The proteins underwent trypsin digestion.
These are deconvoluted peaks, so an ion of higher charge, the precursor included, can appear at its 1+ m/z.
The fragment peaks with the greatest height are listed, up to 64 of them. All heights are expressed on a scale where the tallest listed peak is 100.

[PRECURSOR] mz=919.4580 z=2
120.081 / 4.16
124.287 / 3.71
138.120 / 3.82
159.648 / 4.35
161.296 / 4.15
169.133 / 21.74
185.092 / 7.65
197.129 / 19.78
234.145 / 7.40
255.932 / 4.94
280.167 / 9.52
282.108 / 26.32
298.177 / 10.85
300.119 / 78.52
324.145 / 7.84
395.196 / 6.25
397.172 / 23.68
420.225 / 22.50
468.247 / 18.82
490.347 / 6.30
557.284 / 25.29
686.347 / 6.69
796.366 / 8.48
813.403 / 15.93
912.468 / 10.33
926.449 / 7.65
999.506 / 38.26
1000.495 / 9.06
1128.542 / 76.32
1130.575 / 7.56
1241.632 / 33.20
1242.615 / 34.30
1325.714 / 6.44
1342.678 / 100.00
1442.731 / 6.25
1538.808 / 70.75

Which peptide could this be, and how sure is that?
PSDPVTLESVQQHWSK [firm, 99%]

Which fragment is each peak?
169.13	int PV-CO
185.09	b2
197.13	int PV
234.15	y2
280.17	int PVT-H2O
282.11	b3-H2O
298.18	int PVT
300.12	b3
324.15	int HW
397.17	b4
420.23	y3
557.28	y4
813.40	y6
912.47	y7
926.45	b9
999.51	y8
1128.54	y9
1241.63	y10
1342.68	y11
1538.81	y13